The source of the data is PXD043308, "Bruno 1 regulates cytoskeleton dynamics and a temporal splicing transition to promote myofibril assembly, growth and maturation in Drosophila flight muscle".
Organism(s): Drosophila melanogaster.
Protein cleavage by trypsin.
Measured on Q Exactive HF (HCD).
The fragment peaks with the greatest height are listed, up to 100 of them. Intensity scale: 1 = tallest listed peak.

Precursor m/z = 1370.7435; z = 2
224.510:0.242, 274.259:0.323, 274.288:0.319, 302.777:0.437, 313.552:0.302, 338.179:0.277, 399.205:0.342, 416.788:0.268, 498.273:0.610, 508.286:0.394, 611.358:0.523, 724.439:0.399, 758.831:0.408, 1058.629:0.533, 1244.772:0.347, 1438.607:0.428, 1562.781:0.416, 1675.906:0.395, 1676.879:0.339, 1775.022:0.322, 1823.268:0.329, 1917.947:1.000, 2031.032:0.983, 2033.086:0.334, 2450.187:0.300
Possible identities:
1. VPGPFVILNQLDEEMPLNLLGIYR - 90%
Calculated monoisotopic mass: 2739.4670 Da; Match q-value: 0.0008; Neutral mass: 2739.472 Da
Identified fragments:
1917.947 y16
2031.032 y17
498.273 b5
1058.629 y9
1562.781 y13
508.286 y4
338.179 y2